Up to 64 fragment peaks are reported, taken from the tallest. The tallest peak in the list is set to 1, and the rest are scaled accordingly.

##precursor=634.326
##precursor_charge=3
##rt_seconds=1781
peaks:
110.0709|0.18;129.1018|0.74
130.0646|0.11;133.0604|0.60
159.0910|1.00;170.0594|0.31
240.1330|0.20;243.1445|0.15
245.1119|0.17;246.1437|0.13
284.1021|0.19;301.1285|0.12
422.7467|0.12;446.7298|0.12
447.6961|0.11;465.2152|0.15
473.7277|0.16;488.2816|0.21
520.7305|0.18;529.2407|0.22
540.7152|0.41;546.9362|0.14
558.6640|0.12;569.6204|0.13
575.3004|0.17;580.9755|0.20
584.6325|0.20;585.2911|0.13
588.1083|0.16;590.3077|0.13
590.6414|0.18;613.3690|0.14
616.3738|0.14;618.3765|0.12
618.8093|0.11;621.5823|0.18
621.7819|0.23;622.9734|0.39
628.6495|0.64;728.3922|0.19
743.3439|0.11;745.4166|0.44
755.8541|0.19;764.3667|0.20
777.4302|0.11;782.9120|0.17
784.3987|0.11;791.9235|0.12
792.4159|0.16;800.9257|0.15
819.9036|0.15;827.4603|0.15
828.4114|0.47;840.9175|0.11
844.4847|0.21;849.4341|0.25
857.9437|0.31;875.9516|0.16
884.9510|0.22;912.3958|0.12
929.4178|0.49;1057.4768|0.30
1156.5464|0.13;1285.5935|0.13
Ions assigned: 133.0604 = y1+, 246.1437 = y2+, 488.2816 = y4+, 616.3738 = y5+, 745.4166 = y6+, 844.4847 = y7+, 422.7467 = y7++, 800.9257 = y13++, 857.9437 = y14++, 301.1285 = b2+, 585.2911 = b4+, 929.4178 = b7+, 465.2152 = b7++, 1057.4768 = b8+, 529.2407 = b8++, 1156.5464 = b9+, 1285.5935 = b10+, 764.3667 = b12++, 828.4114 = b13++, 884.9510 = b14++, 728.3922 = y6-NH3+, 827.4603 = y7-NH3+, 791.9235 = y13-H2O++, 792.4159 = y13-NH3++, 849.4341 = y14-NH3++, 284.1021 = b2-NH3+, 912.3958 = b7-NH3+, 520.7305 = b8-NH3++, 755.8541 = b12-NH3++, 819.9036 = b13-NH3++, 875.9516 = b14-H2O++, 628.6495 = precursor-NH3+++, 243.1445 = int KN, 159.0910 = immonium W
Putative peptide: WNQRQSEQVEKNKIN (99%)
Calculated monoisotopic mass: 1899.9551 Da
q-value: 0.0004
Order not fixed by the main ion series: Q3-R4, Q5-E7

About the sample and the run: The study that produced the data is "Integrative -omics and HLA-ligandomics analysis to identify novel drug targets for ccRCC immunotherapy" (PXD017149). The sample material stems from Homo sapiens. The peptides were analyzed without enzymatic digestion. Mass spectrometer: LTQ Orbitrap. Fragmentation method: HCD.